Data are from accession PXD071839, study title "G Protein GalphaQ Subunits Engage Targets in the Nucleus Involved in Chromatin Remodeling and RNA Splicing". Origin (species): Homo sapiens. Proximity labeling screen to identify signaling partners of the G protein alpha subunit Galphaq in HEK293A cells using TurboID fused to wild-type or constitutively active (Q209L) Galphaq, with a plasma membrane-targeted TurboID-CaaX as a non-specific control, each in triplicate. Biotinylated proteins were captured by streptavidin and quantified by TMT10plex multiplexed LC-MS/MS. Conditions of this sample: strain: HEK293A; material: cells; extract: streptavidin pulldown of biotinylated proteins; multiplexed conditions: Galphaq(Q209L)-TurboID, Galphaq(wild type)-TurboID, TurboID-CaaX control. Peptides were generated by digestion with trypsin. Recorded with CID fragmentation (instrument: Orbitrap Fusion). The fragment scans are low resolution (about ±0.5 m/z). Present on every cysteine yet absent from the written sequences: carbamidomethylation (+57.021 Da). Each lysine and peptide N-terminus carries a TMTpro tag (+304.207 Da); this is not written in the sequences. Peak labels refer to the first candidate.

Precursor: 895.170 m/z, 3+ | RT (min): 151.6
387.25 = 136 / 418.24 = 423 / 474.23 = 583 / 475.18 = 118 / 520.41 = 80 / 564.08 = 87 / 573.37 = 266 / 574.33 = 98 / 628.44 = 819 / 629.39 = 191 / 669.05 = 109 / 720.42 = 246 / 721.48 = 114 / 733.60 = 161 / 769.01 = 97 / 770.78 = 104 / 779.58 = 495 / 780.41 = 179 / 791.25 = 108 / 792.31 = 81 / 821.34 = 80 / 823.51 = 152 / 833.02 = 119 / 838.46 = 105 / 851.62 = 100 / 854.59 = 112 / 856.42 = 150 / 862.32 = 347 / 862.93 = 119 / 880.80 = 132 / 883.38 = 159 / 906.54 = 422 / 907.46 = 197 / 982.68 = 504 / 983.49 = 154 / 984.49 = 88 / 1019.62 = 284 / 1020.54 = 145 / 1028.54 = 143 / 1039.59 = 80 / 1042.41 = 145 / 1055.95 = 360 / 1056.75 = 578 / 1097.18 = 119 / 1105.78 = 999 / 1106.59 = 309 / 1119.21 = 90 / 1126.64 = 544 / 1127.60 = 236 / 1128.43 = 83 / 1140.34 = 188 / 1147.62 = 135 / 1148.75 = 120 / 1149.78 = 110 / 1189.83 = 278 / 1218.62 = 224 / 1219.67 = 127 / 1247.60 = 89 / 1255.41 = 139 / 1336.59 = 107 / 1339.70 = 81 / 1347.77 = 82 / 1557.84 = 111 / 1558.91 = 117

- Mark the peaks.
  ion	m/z
y3 +VLR	387.25
y4 +S	474.23
y5 +V	573.37
y6 +F	720.42
y8 +DA	906.54
y9 +L	1019.62
y10 +Q	1147.62
y11 +A	1218.62
y12 +E	1347.77
y14 +PL	1557.84
y14 2+	779.58
y16 2+ +GS	851.62
y19 2+ +PEQ	1028.54
b1 +L	418.24
b3 +PL	628.44
b5 +PE	854.59
b7 +QG	1039.59
b8 +S	1126.64
b11 2+ +PLE	733.60
b12 2+ +A	769.01
b13 2+ +Q	833.02
b17 2+	1055.95
b18 2+ +V	1105.78
b21 2+ +SVL	1255.41
b19-H2O 2+	1140.34
b20-H2O 2+	1189.83
b16 2+ or b6	982.68
y4 iso1	475.18
y5 iso1	574.33
b3 iso1	629.39
y6 iso1	721.48
y8 iso1	907.46
y9 iso1	1020.54
b8 iso1	1127.60
y10 iso1	1148.75
y11 iso1	1219.67
y14 iso1	1558.91

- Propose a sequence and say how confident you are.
  * LPLPEQGSPLEAQLDAFVSVLR (near certain, 99%)

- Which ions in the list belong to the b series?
  b1, b3, b5, b7, b8, b11, b12, b13, b17, b18 and b21.

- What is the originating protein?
  Paladin (PALD1, Q9ULE6), residues 269 to 290.